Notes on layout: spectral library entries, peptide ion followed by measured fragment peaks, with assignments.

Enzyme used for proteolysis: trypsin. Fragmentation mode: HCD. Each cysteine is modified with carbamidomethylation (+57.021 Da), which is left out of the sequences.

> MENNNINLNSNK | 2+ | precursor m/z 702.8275
178.231 18
188.074 27
233.094 24 a2
261.092 29 b2
264.384 17
283.175 25
317.862 20
330.187 17
348.186 19 y3
462.235 33 y4
543.798 100
560.282 20
575.321 31 y5
576.311 27
646.787 18
689.369 60 y6
802.442 36 y7
804.419 54
847.599 20
1197.037 30
1426.060 22
Assignment confidence: very strong

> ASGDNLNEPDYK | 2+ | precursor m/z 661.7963
141.066 16 b2-H2O
145.061 21 int. SG
147.113 39 y1
159.076 28 b2
162.011 16
310.177 76 y2
428.142 14 b5-NH3
522.254 100 y4
633.286 18 y5-H2O
765.342 56 y6
878.433 20 y7
1321.784 15
1371.061 15
Assignment confidence: very strong

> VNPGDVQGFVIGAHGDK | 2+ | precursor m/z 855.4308
173.270 8
214.119 13 b2
216.728 9
270.108 45 int. PGD
270.140 8
280.128 9
319.157 11 y3
341.181 22
369.176 21 int. PGDV
383.229 14
411.226 11
456.218 17 y4
457.250 12
494.266 13
497.232 14 int. PGDVQ
512.274 17
526.778 47
584.279 24 y6
672.346 10
697.372 13 y7
732.377 12
748.876 70 y15^2
796.426 19 y8
861.557 9
943.493 13 y9
1000.522 31 y10
1052.542 100
1111.579 12
1128.586 14 y11
1129.571 14
1180.601 8
1197.259 13
1227.641 14 y12
1496.743 13 y15
Assignment confidence: very strong

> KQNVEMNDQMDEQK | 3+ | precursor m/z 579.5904
234.122 52
240.136 43 b2-NH3
243.133 48
257.159 41 b2
258.144 52 y2-NH3
275.170 64 y2
314.171 73
347.912 31
458.252 72
470.270 92 b4
519.238 89 y4
599.313 100 b5
603.279 64
650.287 86 y5
683.327 35
730.348 43 b6
731.377 96
761.311 40 y6-NH3
778.340 50 y6
896.422 40
915.488 53
916.527 36
1197.302 47
1795.951 36
Assignment confidence: very strong

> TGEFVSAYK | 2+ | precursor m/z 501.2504
110.071 40
112.086 22
120.080 100 imm F
129.102 97 y1-H2O
130.087 37 y1-NH3
131.081 30 a2
135.518 14
136.075 70 imm Y
143.118 87
147.113 46 y1
159.076 73 b2
171.113 26
175.118 77
187.071 27 int. GE
199.181 23
212.103 27
227.120 18
227.178 15
255.145 16
270.110 18 b3-H2O
272.172 36
288.121 49 b3
298.682 18
310.176 36 y2
381.210 17 y3
468.245 57 y4
472.252 30
473.248 29
560.281 23
567.315 37 y5
657.768 23
714.379 46 y6
824.415 17
843.424 24 y7
900.439 24 y8
Assignment confidence: very strong